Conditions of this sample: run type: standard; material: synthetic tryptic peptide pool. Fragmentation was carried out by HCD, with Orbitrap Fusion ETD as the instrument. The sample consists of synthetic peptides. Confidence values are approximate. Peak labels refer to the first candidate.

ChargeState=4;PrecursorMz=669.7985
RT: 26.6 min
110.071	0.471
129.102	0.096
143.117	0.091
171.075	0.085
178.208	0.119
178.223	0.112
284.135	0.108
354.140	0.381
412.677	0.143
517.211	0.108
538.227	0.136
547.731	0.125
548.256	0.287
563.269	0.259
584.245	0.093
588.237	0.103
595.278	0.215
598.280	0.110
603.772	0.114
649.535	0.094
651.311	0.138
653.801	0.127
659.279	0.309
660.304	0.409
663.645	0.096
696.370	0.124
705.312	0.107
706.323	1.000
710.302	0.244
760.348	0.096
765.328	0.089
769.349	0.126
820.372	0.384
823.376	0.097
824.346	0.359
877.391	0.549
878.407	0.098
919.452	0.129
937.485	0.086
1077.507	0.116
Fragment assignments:
* 284.14 = y3 +HGA
* 563.27 = y6 +AAH
* 710.30 = y7 +M[Oxidation]
* 824.35 = y8 +N
* 412.68 = y8++
* 354.14 = b3 +SEH
* 588.24 = b5 +YA
* 659.28 = b6 +A
* 706.32 = b13++
* 820.37 = b15++ +PM
* 877.39 = b16++ +N
* 705.31 = b19+++ +VNM[Oxidation]
* 760.35 = y8-CH4SO
* 653.80 = parent-CH4SO++++
* 110.07 = imm. H
Sequence: SEHYAAPQLHGYGPMNVNM[Oxidation]AAHHGA
Assignment confidence: 99%
Could also be: -
Mods: oxidation on M19
Elemental formula: C115H166N36O35S2
Calculated mass: 2675.1758 Da
Matched intensity: 58%
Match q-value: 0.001
Observed mass: 2675.165 Da
Specificity: one end was not made by the enzyme
Order not shown by the fragments: S1-H3, Y4-A5, P7-G13, P14-M15, A20-H22, H23-A25